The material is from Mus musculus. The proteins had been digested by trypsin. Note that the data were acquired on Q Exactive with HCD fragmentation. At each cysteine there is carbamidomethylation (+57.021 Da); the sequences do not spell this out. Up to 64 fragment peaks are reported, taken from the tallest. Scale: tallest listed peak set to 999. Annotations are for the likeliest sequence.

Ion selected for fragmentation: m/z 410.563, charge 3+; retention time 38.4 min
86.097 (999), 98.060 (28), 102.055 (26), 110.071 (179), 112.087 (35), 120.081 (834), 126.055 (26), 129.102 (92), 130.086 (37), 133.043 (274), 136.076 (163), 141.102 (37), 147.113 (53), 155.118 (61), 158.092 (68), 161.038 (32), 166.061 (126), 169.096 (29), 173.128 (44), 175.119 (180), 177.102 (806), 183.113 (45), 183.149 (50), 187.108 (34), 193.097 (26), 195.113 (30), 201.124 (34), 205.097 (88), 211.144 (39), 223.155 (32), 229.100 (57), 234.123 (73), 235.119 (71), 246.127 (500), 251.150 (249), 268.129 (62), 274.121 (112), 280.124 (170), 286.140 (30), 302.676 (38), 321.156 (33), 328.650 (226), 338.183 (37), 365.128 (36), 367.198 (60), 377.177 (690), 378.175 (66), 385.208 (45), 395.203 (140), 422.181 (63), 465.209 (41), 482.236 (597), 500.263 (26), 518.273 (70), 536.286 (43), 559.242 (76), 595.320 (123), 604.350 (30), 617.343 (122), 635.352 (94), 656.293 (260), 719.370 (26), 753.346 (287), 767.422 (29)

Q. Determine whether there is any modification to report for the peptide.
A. No.

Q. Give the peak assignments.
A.
175.119: y1
338.183: y2
395.203: y3
482.236: y4
595.320: y5
251.150: b2
536.286: b5
635.352: b6
158.092: y1-NH3
321.156: y2-NH3
378.175: y3-NH3
465.209: y4-NH3
518.273: b5-H2O
617.343: b6-H2O
223.155: a2
268.129: internal PTS-H2O
286.140: internal PTS
385.208: internal PTSV
86.097: imm. L/I
110.071: imm. H
112.087: imm. R-NH3
136.076: imm. Y

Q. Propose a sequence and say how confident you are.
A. IHPTSVISGYR (confidence 0.99)
Another precursor seems to contribute: GFCLPPHCSR, 3+, precursor 410.85. Ions: b2 205.097, b3 365.128, y3 422.181, y4 559.242, y5 656.293, y6 753.346